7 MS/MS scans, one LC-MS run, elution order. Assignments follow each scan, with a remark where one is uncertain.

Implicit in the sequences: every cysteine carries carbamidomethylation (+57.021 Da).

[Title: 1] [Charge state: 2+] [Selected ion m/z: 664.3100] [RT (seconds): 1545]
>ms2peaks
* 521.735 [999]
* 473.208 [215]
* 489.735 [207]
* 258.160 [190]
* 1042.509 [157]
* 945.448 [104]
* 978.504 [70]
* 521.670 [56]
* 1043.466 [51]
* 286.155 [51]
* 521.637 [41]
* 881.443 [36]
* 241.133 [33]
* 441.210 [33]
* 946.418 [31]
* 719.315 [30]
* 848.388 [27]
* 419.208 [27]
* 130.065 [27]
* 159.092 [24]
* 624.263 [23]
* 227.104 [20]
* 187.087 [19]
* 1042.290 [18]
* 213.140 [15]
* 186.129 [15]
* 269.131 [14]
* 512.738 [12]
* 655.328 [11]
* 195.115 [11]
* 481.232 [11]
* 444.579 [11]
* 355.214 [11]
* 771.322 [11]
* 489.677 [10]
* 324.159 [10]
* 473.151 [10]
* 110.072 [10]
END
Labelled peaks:
* 419.208 = y3
* 719.315 = y6
* 473.208 = y8²⁺
* 521.735 = y9²⁺
* 286.155 = b2
* 441.210 = y8-CH4SO²⁺
* 489.735 = y9-CH4SO²⁺
* 258.160 = a2
* 355.214 = a3
* 227.104 = internal PE
* 624.263 = internal PPEGQD
* 159.092 = Imm-W
Proposed peptide: WVPPEGQDM[Oxidation]PR
Probability: 90%
Mods: oxidation on M9; Protein match: Sushi, von Willebrand factor type A, EGF and pentraxin domain-containing protein 1 (SVEP1, Q4LDE5); Species: Homo sapiens

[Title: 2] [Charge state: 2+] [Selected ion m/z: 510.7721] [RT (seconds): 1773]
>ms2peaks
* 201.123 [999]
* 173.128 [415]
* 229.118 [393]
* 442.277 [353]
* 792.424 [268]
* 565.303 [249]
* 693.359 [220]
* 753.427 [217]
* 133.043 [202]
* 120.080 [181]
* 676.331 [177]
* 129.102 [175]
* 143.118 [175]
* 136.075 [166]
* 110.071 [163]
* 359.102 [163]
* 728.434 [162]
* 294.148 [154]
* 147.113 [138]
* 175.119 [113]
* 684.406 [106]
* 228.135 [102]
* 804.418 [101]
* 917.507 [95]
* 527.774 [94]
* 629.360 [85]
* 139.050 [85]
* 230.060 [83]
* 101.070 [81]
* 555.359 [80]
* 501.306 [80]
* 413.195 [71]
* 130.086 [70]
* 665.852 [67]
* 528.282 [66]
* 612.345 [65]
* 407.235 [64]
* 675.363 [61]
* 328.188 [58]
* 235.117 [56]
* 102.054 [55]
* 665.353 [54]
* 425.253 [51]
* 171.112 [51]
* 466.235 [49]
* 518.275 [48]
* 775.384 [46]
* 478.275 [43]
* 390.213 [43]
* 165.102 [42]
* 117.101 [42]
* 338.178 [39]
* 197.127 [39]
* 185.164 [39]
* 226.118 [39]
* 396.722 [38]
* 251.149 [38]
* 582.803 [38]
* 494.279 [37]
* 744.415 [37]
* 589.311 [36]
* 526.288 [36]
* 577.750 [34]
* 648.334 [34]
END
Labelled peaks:
* 147.113 = y1
* 294.148 = y2
* 407.235 = y3
* 478.275 = y4
* 565.303 = y5
* 693.359 = y6
* 792.424 = y7
* 396.722 = y7²⁺
* 229.118 = b2
* 328.188 = b3
* 129.102 = y1-H2O
* 130.086 = y1-NH3
* 390.213 = y3-NH3
* 501.306 = y5-CH4SO
* 629.360 = y6-CH4SO
* 676.331 = y6-NH3
* 338.178 = y6-H2O²⁺
* 728.434 = y7-CH4SO
* 201.123 = a2
* 101.070 = Imm-Q
Proposed peptide: DIVQSAIM[Oxidation]K
Probability: 99%
Mods: oxidation on M8; Protein match: NBAS subunit of NRZ tethering complex (NBAS, A2RRP1); Species: Homo sapiens

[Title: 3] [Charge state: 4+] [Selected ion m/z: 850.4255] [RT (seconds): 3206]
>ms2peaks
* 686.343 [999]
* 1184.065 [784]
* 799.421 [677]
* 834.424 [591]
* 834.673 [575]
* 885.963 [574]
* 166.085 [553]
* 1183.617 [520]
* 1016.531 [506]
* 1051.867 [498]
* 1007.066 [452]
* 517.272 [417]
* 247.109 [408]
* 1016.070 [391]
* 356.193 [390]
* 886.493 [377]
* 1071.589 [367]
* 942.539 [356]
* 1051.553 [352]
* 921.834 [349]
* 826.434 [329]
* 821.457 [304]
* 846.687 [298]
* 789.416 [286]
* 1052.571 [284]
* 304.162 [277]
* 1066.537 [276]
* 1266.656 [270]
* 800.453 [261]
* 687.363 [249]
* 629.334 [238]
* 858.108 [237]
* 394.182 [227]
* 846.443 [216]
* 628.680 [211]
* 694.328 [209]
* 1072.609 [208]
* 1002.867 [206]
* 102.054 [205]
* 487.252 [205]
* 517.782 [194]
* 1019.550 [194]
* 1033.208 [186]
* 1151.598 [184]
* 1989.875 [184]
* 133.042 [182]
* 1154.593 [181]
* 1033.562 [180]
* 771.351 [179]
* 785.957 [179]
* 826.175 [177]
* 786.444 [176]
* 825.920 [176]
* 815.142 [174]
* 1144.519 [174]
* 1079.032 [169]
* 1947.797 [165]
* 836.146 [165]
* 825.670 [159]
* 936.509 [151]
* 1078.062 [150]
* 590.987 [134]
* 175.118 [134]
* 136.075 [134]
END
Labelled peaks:
* 175.118 = y1
* 304.162 = y2
* 629.334 = y5
* 686.343 = y6
* 799.421 = y7
* 1033.562 = y9
* 517.272 = y9²⁺
* 821.457 = y15²⁺
* 885.963 = y16²⁺
* 590.987 = y16³⁺
* 628.680 = y17³⁺
* 247.109 = b2
* 394.182 = b3
* 1144.519 = b9
* 1016.531 = y9-NH3
* 834.424 = precursor-CH4SO⁴⁺
* 102.054 = Imm-E
* 136.075 = Imm-Y
* 834.673 = precursor-CH4SO⁴⁺+i
Proposed peptide: VM[Oxidation]FQDKEYSIEEIEAGRIPNPHLGPVEER
Probability: 90%
Mods: oxidation on M2; Protein match: Dysferlin (DYSF, O75923); Species: Homo sapiens

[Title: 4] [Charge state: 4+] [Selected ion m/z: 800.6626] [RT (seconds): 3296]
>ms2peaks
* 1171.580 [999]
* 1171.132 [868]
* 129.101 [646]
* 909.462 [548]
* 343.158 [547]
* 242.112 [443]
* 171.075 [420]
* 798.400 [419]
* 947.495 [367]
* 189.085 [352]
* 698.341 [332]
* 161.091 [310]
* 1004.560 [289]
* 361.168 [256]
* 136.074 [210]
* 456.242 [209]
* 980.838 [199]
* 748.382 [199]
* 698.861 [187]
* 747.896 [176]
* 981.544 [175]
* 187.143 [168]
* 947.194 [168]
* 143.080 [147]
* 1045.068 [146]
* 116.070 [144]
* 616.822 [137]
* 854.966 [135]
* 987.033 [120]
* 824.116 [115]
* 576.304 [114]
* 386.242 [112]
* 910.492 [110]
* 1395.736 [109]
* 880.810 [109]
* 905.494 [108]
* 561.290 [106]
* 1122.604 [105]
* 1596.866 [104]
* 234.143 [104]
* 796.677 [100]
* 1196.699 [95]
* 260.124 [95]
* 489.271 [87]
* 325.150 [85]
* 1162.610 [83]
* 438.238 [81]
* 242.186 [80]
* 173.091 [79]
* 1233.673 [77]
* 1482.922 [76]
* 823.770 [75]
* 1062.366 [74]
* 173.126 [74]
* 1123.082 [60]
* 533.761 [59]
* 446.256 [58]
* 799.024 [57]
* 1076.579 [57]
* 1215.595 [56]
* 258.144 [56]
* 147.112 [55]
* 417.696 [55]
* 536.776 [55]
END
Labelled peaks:
* 147.112 = y1
* 234.143 = y2
* 161.091 = y3²⁺
* 489.271 = y5
* 576.304 = y6
* 616.822 = y13²⁺
* 698.341 = y14²⁺
* 747.896 = y15²⁺
* 798.400 = y16²⁺
* 823.770 = y24³⁺
* 909.462 = y27³⁺
* 980.838 = y29³⁺
* 189.085 = b2
* 260.124 = b3
* 361.168 = b4
* 561.290 = b6
* 129.101 = y1-H2O
* 1215.595 = y13-NH3
* 171.075 = b2-H2O
* 242.112 = b3-H2O
* 343.158 = b4-H2O
* 456.242 = b5-H2O
* 1395.736 = b28-H2O²⁺
* 173.091 = internal TA
* 242.186 = internal LK
* 258.144 = internal ISG
* 136.074 = Imm-Y
Proposed peptide: STATISGLKPGVDYTITVYAVTGRGDSPASSK
Probability: 90%
Mods: none; Protein match: Fibronectin (FN1, P02751); Species: Homo sapiens

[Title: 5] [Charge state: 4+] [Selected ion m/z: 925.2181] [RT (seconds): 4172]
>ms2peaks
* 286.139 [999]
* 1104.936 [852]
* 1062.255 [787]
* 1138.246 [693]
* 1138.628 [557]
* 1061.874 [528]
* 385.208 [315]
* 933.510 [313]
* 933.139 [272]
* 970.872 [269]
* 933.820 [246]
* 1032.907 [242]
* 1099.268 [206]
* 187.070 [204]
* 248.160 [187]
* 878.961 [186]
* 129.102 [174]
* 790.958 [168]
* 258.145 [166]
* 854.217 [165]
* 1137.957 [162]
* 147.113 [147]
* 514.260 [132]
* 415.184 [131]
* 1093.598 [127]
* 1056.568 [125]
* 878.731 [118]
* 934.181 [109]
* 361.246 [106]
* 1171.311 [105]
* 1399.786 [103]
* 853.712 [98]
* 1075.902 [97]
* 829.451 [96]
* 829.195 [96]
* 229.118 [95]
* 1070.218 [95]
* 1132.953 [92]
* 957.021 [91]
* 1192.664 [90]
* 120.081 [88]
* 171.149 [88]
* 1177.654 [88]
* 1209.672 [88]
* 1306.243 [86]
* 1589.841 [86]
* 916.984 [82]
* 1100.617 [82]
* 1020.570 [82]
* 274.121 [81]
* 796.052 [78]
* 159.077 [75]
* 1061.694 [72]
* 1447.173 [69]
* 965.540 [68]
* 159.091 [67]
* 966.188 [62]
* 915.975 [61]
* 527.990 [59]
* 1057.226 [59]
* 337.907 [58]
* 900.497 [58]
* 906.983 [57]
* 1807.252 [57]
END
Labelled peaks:
* 147.113 = y1
* 248.160 = y2
* 361.246 = y3
* 933.139 = y25³⁺
* 1061.874 = y28³⁺
* 187.070 = b2
* 286.139 = b3
* 385.208 = b4
* 129.102 = y1-H2O
* 1399.786 = y13-H2O
* 159.077 = a2
* 258.145 = a3
* 159.091 = Imm-W
Proposed peptide: ADVVESWIGEKENSLKTDDYGRDLSSVQTLLTK at M+1
Probability: 60%
Competing matches: ADVVESWIGEKEN[Deamidated]SLKTDDYGRDLSSVQTLLTK 20%; ADVVESWIGEKENSLKTDDYGRDLSSVQ[Deamidated]TLLTK 10%
Protein match: Spectrin alpha chain, non-erythrocytic 1 (SPTAN1, Q13813); Species: Homo sapiens

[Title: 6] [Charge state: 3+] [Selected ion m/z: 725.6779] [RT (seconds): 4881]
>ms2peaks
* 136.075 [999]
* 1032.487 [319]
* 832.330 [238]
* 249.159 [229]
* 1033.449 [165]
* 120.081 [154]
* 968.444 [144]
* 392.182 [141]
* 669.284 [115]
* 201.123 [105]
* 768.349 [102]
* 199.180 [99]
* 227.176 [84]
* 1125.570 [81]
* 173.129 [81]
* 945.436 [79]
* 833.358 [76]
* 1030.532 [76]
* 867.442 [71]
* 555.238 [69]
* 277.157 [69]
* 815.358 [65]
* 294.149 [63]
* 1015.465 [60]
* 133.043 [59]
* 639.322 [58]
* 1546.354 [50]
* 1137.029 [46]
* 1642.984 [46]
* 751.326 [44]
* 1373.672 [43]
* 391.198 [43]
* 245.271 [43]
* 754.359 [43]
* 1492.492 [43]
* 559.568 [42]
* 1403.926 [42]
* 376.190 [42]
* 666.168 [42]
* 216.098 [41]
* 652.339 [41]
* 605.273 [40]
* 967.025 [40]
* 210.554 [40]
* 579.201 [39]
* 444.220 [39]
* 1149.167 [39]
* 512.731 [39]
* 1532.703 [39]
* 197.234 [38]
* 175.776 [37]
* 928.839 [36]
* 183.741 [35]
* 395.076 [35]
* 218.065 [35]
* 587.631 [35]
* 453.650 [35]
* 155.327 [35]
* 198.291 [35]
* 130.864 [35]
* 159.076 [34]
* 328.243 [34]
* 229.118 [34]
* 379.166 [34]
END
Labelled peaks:
* 294.149 = y2
* 832.330 = y6
* 277.157 = b2
* 392.182 = b3
* 652.339 = b5
* 867.442 = b7
* 605.273 = y5-CH4SO
* 1125.570 = b9-H2O
* 249.159 = a2
* 376.190 = internal DLF
* 391.198 = internal NYI
* 120.081 = Imm-F
* 133.043 = Imm-C(cam)
* 136.075 = Imm-Y
Proposed peptide: YLDLFTNYISLYNTCM[Oxidation]K
Probability: 90%
Mods: oxidation on M16; Protein match: ER lumen protein-retaining receptor 1 (KDELR1, P24390); Species: Homo sapiens

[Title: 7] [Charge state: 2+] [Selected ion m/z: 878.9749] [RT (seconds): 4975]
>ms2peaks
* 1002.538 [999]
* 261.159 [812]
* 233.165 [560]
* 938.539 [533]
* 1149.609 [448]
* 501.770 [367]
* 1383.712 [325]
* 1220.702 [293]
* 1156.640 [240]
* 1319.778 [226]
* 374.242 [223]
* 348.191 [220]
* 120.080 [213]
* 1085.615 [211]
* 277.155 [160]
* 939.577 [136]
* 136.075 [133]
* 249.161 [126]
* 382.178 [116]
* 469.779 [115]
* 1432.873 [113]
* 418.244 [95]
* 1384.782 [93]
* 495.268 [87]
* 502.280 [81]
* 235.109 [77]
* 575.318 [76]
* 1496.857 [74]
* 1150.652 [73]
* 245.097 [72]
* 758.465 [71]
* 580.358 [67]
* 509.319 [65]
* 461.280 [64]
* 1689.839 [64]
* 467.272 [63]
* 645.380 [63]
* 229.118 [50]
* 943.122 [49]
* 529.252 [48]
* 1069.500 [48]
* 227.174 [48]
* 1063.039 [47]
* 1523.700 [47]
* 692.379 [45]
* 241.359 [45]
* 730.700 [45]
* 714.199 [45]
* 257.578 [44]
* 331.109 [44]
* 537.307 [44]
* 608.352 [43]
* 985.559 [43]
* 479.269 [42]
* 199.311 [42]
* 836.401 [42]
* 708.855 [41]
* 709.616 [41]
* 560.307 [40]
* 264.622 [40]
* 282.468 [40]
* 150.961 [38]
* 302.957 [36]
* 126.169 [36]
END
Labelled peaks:
* 418.244 = y4
* 645.380 = y6
* 758.465 = y7
* 1002.538 = y9
* 501.770 = y9²⁺
* 1149.609 = y10
* 575.318 = y10²⁺
* 1383.712 = y12
* 261.159 = b2
* 374.242 = b3
* 537.307 = b4
* 608.352 = b5
* 938.539 = y9-CH4SO
* 469.779 = y9-CH4SO²⁺
* 1085.615 = y10-CH4SO
* 233.165 = a2
* 227.174 = internal II
* 235.109 = internal YA
* 245.097 = internal PM[Oxidation]
* 249.161 = internal IY-CO
* 277.155 = internal IY
* 348.191 = internal IYA
* 382.178 = internal YAF
* 461.280 = internal IIYA
* 120.080 = Imm-F
* 136.075 = Imm-Y
Proposed peptide: FIIYAFPM[Oxidation]LNITAAR
Probability: 99%
Mods: oxidation on M8; Protein match: Dol-P-Man:Man(7)GlcNAc(2)-PP-Dol alpha-1,6-mannosyltransferase (ALG12, Q9BV10); Species: Homo sapiens

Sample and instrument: The sample comes from Homo sapiens. The protein sample was treated with trypsin for digestion. Fragment ions were generated by HCD.